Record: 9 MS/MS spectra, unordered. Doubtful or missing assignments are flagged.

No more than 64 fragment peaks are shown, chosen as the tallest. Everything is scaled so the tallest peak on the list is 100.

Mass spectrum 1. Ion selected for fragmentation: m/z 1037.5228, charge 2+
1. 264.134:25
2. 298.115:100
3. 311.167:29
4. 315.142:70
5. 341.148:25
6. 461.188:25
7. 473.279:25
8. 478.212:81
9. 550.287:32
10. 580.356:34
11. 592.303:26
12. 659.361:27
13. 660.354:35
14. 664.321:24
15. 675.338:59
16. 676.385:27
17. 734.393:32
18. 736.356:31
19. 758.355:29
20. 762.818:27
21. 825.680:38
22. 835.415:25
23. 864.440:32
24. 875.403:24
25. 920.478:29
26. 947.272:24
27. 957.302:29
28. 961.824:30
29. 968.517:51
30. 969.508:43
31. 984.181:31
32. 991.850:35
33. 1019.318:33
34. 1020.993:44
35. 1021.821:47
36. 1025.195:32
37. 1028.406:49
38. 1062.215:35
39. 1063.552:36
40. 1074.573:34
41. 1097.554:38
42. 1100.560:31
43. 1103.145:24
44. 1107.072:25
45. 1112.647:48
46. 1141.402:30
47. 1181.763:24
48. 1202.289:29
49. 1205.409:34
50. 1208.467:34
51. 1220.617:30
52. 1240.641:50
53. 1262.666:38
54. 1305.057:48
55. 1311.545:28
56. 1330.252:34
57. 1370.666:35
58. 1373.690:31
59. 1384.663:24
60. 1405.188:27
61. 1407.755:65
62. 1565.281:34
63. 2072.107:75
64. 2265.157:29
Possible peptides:
1) WQYLLMAAEPYETIAFK, probability 90%
Peak annotations:
b2-NH3: 298.115
b2: 315.142
b3-NH3: 461.188
b3: 478.212
b6: 835.415
y8: 968.517
y9: 1097.554
y12: 1370.666

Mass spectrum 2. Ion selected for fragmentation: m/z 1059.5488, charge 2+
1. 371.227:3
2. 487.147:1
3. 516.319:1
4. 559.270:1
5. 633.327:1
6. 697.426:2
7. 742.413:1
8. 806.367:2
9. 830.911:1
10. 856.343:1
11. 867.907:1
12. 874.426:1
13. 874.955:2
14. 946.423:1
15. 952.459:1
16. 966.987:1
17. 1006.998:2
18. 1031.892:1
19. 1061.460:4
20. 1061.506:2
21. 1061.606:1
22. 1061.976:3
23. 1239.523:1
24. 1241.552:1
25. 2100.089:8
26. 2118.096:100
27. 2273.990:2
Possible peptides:
1) ELKPTKPMQFLGDEETVR, probability 60%
Peak annotations:
b3: 371.227
y5: 633.327
b6: 697.426
y15²⁺: 874.426
parent: 2118.096

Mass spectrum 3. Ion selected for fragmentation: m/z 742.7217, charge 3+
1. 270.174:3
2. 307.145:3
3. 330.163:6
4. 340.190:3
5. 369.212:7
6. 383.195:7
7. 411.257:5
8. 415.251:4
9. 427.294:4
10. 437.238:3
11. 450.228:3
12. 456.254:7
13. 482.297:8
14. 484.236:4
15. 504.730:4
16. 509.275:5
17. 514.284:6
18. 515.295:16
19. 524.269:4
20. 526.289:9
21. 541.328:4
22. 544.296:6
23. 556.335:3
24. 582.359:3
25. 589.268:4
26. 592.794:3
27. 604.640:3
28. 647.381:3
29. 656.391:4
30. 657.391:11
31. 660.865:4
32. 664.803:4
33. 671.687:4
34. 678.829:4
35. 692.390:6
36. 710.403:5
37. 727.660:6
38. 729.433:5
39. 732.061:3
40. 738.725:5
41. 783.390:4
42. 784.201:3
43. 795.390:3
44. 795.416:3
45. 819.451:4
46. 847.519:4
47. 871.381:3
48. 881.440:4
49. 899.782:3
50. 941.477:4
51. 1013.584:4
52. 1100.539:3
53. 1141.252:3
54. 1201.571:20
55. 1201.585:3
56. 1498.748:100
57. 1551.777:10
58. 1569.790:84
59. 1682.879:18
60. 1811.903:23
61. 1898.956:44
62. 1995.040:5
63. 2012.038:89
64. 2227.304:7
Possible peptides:
1) TILSELAPSLPSYHNLEWR, probability 90%
Peak annotations:
internal-LAPS: 369.212
b4: 415.251
b5-H2O: 526.289
b5: 544.296
b6: 657.391
b7-H2O: 710.403
y16-NH3²⁺: 941.477
y9: 1201.571
y12: 1498.748
y13-H2O: 1551.777
y13: 1569.790
y14: 1682.879
y15: 1811.903
y16: 1898.956
y17: 2012.038

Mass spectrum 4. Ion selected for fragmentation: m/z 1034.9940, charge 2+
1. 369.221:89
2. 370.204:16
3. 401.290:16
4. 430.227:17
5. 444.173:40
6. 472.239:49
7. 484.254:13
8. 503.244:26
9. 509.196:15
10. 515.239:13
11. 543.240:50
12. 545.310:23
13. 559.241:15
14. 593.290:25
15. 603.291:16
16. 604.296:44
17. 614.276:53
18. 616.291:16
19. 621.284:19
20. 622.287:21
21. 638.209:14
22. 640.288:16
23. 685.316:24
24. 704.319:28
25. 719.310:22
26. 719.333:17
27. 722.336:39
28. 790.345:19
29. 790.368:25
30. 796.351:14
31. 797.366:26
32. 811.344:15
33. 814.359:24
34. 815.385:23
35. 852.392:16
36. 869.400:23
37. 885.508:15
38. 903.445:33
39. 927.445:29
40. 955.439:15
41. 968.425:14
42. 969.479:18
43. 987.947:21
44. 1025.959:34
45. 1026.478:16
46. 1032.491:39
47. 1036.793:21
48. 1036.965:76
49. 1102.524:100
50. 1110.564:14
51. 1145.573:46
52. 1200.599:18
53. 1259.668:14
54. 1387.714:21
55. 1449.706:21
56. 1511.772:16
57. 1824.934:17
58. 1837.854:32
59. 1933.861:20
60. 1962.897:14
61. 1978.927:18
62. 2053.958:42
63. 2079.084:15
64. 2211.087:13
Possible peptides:
1) YETNLTFVGC[Carbamidomethyl]VGMLDPPR, probability 90%
Peak annotations:
y3: 369.221
y4: 484.254
a5: 593.290
b5: 621.284
b6-H2O: 704.319
b6: 722.336
b7-NH3: 852.392
b7: 869.400
parent-NH3²⁺: 1026.478
y11: 1200.599

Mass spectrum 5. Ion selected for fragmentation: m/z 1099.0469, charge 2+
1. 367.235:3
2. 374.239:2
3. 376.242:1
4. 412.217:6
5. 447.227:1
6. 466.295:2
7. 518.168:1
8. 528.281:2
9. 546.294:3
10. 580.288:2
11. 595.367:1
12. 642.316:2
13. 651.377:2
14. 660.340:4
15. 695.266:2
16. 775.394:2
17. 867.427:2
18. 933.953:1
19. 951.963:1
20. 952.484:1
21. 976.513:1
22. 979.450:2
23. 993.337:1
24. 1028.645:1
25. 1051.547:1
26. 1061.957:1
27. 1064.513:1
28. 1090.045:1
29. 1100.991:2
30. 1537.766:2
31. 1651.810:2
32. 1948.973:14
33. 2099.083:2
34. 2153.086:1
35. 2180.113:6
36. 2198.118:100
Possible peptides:
1) TFPTVNPTTGEVIGHVAEGDR, probability 60%
Peak annotations:
b4: 447.227
b5-H2O: 528.281
b5: 546.294
b6: 660.340
y17-NH3²⁺: 867.427
parent-H2O²⁺: 1090.045
y15: 1537.766
y16: 1651.810
y19: 1948.973

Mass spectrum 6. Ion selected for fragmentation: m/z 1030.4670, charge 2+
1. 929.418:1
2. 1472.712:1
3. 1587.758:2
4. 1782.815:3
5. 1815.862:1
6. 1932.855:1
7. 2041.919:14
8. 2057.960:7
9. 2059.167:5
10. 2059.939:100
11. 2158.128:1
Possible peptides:
1) EDLDDAFKDDRFPEYGK, probability 60%
Peak annotations:
y12: 1472.712
y13: 1587.758
y15: 1815.862

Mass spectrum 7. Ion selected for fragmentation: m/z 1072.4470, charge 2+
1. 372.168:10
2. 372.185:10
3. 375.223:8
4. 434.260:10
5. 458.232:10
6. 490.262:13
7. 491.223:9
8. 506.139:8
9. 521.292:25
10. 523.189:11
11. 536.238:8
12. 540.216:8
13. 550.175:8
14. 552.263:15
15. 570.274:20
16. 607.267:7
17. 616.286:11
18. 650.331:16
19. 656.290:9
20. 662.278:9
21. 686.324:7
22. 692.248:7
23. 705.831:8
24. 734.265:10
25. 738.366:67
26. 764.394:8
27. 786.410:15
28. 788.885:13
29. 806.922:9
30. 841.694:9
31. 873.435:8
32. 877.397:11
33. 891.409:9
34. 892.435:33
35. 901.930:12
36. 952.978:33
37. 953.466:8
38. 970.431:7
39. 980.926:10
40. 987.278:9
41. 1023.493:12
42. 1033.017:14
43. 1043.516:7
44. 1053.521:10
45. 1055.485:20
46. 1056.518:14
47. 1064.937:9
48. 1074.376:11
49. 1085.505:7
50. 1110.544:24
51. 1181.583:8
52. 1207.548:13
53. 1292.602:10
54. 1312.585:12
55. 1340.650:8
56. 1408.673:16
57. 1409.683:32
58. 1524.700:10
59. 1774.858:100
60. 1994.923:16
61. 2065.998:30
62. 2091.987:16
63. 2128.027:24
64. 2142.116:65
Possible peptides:
1) GQWDC[Carbamidomethyl]SVC[Carbamidomethyl]C[Carbamidomethyl]VQNESSSLK, probability 90%
Peak annotations:
b3: 372.168
y4: 434.260
y5: 521.292
y6: 650.331
y11²⁺: 656.290
y12²⁺: 705.831
b6: 734.265
y8: 892.435

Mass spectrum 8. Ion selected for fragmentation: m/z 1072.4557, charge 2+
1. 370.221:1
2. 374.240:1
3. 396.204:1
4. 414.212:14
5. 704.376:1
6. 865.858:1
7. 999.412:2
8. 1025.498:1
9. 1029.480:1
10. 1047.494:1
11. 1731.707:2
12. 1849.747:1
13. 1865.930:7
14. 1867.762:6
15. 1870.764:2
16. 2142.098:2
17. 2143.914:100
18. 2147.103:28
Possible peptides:
1) LYHPEC[Carbamidomethyl]FMC[Carbamidomethyl]SDC[Carbamidomethyl]GLNLK, probability 90%
Peak annotations:
y3: 374.240
b3-H2O: 396.204
b3: 414.212
y6: 704.376
y14²⁺: 865.858
b16²⁺: 999.412
y15-H2O: 1849.747
y15: 1867.762
parent: 2143.914

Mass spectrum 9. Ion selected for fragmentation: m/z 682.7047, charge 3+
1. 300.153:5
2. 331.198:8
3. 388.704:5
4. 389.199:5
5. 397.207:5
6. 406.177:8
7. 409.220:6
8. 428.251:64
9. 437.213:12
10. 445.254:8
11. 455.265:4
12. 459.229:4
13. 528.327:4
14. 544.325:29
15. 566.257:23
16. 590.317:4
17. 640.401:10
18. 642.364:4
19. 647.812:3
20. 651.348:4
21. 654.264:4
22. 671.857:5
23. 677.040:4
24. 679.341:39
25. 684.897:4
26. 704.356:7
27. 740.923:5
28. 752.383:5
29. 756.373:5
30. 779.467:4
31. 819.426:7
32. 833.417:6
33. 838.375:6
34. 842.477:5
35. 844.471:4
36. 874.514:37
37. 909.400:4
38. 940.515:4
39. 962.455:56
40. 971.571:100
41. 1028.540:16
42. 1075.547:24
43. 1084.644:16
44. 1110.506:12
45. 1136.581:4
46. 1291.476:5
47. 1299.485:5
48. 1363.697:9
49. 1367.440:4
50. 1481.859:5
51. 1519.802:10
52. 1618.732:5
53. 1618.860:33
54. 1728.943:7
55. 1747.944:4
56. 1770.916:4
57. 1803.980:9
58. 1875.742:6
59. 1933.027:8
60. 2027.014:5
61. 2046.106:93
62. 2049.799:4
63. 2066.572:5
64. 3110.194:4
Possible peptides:
1) LEGHELPADLPPHLVPPSK, probability 99%
Peak annotations:
b3: 300.153
y3: 331.198
b7²⁺: 388.704
internal-LPAD: 397.207
a4: 409.220
y4: 428.251
b4: 437.213
internal-LPPH: 445.254
internal-PPHLV: 544.325
b5: 566.257
y6: 640.401
a6: 651.348
parent-NH3³⁺: 677.040
b6: 679.341
y14²⁺: 740.923
y8: 874.514
b9: 962.455
y9: 971.571
b10: 1075.547
y10: 1084.644
b14: 1519.802
b15: 1618.860
y16-H2O: 1728.943
y17: 1803.980
y18: 1933.027
parent: 2046.106

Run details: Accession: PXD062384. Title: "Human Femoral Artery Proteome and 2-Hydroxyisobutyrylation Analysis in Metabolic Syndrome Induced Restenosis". Species of origin: Homo sapiens. The digesting enzyme was trypsin. Source instrument: timsTOF Pro. These are deconvoluted peaks, so an ion of higher charge, the precursor included, can appear at its 1+ m/z.